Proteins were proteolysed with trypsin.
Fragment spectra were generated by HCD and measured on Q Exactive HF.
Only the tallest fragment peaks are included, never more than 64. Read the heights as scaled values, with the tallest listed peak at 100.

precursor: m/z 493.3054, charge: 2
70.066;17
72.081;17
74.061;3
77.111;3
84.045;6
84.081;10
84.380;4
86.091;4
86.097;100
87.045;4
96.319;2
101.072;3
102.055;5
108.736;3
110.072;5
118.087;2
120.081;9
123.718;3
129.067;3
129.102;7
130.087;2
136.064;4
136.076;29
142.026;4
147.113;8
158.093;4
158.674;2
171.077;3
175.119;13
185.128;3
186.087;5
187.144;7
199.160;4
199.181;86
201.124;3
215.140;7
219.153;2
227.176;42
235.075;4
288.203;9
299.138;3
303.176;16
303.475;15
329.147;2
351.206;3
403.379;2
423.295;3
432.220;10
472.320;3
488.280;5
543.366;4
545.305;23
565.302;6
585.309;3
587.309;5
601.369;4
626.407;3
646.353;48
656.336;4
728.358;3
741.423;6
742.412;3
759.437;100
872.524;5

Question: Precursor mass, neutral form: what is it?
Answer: It is 984.596 Da, since (m/z − 1.00728) × 2 gives that value.

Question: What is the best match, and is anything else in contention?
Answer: LILTIEQR
Conf.: confident, 99%

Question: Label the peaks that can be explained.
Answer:
m/z 74.061: imm(T)
m/z 84.045: imm(E-H2O)
m/z 86.097: imm(L/I)
m/z 101.072: imm(Q)
m/z 102.055: imm(E)
m/z 158.093: y1-NH3
m/z 175.119: y1
m/z 187.144: internal LT-CO
m/z 199.181: a2
m/z 215.140: internal LT
m/z 227.176: b2
m/z 303.176: y2
m/z 423.295: b4-H2O
m/z 432.220: y3
m/z 545.305: y4
m/z 646.353: y5
m/z 741.423: y6-H2O
m/z 742.412: y6-NH3
m/z 759.437: y6
m/z 872.524: y7

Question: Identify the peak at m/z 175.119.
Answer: m/z 175.119, ion y1, the last residue (R), charge 1+.

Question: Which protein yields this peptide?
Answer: Ran-binding protein 16 (Ranbp16, Q9GQN0), residues 865 to 872.

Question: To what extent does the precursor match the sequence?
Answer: Against the calculated m/z of 493.3057, the error is -0.5 ppm.